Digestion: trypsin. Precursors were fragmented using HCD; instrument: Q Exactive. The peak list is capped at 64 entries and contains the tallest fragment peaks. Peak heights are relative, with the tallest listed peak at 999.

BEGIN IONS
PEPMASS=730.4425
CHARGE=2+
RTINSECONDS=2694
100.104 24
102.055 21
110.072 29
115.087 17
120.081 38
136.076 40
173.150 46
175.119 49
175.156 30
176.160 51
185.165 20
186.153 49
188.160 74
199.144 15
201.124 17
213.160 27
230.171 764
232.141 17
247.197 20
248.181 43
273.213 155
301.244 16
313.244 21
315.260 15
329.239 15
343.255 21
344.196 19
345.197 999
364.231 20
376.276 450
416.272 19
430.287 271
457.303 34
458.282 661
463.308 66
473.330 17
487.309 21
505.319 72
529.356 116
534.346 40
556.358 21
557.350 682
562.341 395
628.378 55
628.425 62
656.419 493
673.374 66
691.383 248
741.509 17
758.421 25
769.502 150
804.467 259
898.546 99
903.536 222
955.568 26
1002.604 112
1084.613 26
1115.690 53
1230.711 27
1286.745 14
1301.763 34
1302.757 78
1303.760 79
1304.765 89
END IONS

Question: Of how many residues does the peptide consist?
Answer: A total of 9 residues.

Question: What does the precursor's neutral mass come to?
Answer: By the relation M = (m/z − 1.00728) × 2, M is 1458.870 Da.

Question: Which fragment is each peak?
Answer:
376.276  y1 +K(+229.16)
505.319  y2 +E
562.341  y3 +G
691.383  y4 +E
804.467  y5 +I
903.536  y6 +V
1002.604  y7 +V
1115.690  y8 +I
345.197  b1 +(+229.16)-D
458.282  b2 +I
557.350  b3 +V
656.419  b4 +V
769.502  b5 +I
898.546  b6 +E
955.568  b7 +G
1084.613  b8 +E
487.309  y2-H2O
673.374  y4-H2O
430.287  a2
529.356  a3
628.425  a4
741.509  a5
185.165  internal-IV-CO
199.144  internal-VV
213.160  internal-IV
102.055  imm. E
230.171  whole tag

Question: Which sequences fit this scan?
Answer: (+229.16)-DIVVIEGEK(+229.16)
Conf.: confident, 99%
Could also be: -

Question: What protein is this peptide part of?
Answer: Titin (Ttn, A2ASS6), residues 16184 to 16192.

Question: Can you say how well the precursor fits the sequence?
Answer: With a calculated m/z of 730.4422, the error comes to +0.3 ppm.

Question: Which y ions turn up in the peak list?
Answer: y1, y2, y3, y4, y5, y6, y7 and y8.

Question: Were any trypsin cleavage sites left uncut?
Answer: The peptide contains none.